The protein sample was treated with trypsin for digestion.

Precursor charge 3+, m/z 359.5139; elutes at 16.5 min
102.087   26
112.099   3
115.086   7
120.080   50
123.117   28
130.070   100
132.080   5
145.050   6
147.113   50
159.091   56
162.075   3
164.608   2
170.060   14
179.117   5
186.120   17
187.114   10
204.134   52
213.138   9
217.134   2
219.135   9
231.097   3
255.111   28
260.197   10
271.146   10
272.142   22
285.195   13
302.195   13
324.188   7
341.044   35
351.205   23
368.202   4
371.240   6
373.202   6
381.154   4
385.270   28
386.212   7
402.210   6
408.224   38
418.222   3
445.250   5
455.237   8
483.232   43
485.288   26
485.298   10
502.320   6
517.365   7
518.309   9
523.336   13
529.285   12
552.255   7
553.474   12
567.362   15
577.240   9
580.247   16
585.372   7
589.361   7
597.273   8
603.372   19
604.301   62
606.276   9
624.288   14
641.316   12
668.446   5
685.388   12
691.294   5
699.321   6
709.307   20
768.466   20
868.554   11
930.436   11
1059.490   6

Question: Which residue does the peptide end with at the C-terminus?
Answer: Lysine, i.e. K.

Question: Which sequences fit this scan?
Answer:
* DRPNWGFGK (confidence 99%)

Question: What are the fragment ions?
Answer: 120.080 is immonium F; 147.113 is y1; 159.091 is immonium W; 204.134 is y2; 255.111 is b2-NH3; 351.205 is y3; 368.202 is int(RPN); 408.224 is y4; 455.237 is a4; 483.232 is b4; 709.307 is b6-NH3; 930.436 is b8

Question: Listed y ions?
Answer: y1, y2, y3 and y4.